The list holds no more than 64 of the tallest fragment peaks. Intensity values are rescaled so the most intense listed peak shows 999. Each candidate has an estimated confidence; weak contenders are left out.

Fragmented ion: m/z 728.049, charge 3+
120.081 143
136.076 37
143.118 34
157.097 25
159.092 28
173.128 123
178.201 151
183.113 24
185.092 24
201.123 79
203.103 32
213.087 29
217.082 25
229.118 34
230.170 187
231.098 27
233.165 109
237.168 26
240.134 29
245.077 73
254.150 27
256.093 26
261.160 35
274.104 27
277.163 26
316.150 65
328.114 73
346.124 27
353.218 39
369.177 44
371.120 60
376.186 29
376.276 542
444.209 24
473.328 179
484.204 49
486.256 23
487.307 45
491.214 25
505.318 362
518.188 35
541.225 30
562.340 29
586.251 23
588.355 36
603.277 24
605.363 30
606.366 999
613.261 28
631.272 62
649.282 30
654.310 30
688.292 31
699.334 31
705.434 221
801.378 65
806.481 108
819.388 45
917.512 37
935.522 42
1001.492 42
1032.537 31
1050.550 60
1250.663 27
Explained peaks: 376.28 [y1], 505.32 [y2], 606.37 [y3], 705.43 [y4], 353.22 [y4(2+)], 806.48 [y5], 935.52 [y6], 1050.55 [y7], 1250.66 [y9], 261.16 [b2], 376.19 [b3], 491.21 [b4], 649.28 [b6], 819.39 [b8], 487.31 [y2-18], 588.36 [y3-18], 917.51 [y6-18], 1032.54 [y7-18], 631.27 [b6-18], 801.38 [b8-18], 1001.49 [b10-18], 233.17 [a2], 173.13 [IS-28 internal], 183.11 [IS-18 internal], 201.12 [IS internal], 203.10 [ET-28 internal], 213.09 [ET-18 internal], 217.08 [DE-28 internal], 229.12 [LD internal], 231.10 [ET internal], 245.08 [DE internal], 256.09 [DGT-18 internal], 274.10 [DGT internal], 316.15 [SLD internal], 328.11 [DET-18 internal], 346.12 [DET internal], 120.08 [imm F], 230.17 [cleaved tag]
Best match: LFDDGTLGISLDETVTEK(+229.16)
Conf.: 0.99
Chemical formula: C93[13C]4H157N20[15N]O35
Monoisotopic mass: 2181.1255 Da
Bond coverage: 13 of 17
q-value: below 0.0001
Order not fixed by the main ion series: L1-F2, G5-T6, L7-G8, S10-L11

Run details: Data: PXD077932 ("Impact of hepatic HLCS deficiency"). Biological source: Mus musculus. Conditions of this sample: run type: fraction series; material: liver; genotype: Hlcs floxed; time: 24 h fasted; tmt mix: eGFP-injected control and iCre-injected Hlcs liver knockout; fraction: 16. Enzyme: trypsin. The instrument was Orbitrap Fusion Lumos, and the fragmentation method was HCD.